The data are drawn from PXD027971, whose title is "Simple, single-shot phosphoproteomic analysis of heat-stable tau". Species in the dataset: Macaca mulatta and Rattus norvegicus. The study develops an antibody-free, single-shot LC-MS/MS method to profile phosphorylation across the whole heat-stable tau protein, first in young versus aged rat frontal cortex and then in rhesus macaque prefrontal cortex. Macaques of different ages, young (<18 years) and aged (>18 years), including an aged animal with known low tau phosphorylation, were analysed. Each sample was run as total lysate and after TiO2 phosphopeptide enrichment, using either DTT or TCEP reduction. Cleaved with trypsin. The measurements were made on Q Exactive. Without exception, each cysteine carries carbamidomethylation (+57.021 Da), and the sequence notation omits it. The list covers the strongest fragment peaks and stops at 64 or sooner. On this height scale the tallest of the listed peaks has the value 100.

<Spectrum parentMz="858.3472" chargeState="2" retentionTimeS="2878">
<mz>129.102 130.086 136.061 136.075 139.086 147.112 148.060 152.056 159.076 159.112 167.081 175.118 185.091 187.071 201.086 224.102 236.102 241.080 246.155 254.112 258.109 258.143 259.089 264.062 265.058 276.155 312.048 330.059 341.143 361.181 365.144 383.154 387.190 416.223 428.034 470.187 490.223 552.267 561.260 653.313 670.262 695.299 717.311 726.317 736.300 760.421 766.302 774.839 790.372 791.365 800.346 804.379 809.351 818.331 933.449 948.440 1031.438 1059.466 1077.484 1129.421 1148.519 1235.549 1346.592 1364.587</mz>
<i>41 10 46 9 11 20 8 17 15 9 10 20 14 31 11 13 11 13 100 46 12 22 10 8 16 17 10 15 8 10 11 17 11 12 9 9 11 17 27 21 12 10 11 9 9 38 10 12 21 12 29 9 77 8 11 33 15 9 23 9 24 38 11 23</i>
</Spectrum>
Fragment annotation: y1 +K at 147.112; y2 +E at 276.155; y4 +FE at 552.267; y5 +T at 653.313; y6 +H at 790.372; y8 +GT at 948.440; y9 +E at 1077.484; y10 +A at 1148.519; y11 +S at 1235.549; y12 +E at 1364.587; y13++ +S at 726.317; y14++ +P at 774.839; b2 +S(+79.97)P at 265.058; y1-H2O at 129.102; y1-NH3 at 130.086; y2-H2O at 258.143; y3-H2O at 387.190; y9-H2O at 1059.466; y12-H2O at 1346.592; y13-H2O++ at 717.311; b2-H3PO4 at 167.081; b3-H3PO4 at 254.112; b4-H3PO4 at 383.154; b5-H3PO4 at 470.187; b7-H3PO4 at 670.262; b14-H3PO4++ at 736.300; prec-H3PO4++ at 809.351; int. SA at 159.076; int. PS at 185.091; int. EG at 187.071; int. AE at 201.086; int. AEG at 258.109
Hits:
* S(+79.97)PSESAEGTHTFEEK [leaning, 65%]
* SPS(+79.97)ESAEGTHTFEEK [doubtful, 35%]
Same sequence; the site is what is uncertain.
Observed mass: 1714.680 Da